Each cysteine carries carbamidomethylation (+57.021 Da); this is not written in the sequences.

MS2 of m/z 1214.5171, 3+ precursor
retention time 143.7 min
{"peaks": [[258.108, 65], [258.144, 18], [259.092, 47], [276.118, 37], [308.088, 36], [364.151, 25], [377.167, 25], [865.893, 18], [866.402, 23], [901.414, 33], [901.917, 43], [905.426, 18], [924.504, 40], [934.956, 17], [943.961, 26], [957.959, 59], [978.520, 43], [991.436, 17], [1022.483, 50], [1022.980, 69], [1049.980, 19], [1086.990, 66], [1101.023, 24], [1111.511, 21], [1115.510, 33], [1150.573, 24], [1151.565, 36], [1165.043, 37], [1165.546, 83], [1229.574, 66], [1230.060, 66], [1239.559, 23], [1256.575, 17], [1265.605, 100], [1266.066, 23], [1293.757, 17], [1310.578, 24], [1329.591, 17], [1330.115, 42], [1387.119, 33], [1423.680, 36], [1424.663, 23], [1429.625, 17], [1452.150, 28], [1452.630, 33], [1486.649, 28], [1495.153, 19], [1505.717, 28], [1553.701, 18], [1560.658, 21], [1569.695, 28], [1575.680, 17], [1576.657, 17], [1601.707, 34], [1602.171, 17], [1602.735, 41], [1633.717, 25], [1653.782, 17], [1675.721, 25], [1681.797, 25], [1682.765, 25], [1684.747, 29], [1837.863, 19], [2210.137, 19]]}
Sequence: AYEKPPERKEEEDEALEEGVEAEDESM[+15.9949]ETQE
Chance of being right: 99%
Competing matches: none close
Mods: oxidation on M27
Formula: C149H229N37O67S
Monoisotopic mass: 3640.5370 Da
Precursor error: -2.1 ppm
Bond coverage: 14 of 30
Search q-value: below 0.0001
Protein's organism: Danio rerio
Residues the ladder does not order: A1-E3, K4-E14, A22-E23, E25-S26, M27-E28, Q30-E31
Annotated peaks: {"y2": 276.12, "y3": 377.17, "b3": 364.15, "b14^2": 865.89, "b15^2": 901.41, "b16^2": 957.96, "b17^2": 1022.48, "b18^2": 1086.99, "b19^2": 1115.51, "b20^2": 1165.04, "b21^2": 1229.57, "b23^2": 1329.59, "b24^2": 1387.12, "b26^2": 1495.15, "y2-H2O": 258.11, "y2-NH3": 259.09, "b22-NH3^2": 1256.58, "b26-NH3^2": 1486.65, "b14^2 13C": 866.40, "b15^2 13C": 901.92, "b17^2 13C": 1022.98, "b20^2 13C": 1165.55}

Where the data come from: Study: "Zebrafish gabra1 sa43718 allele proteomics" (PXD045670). Sample organism: Danio rerio. Sample details: material: whole brain homogenate. Peptides were generated by digestion with trypsin. The instrument was Q Exactive.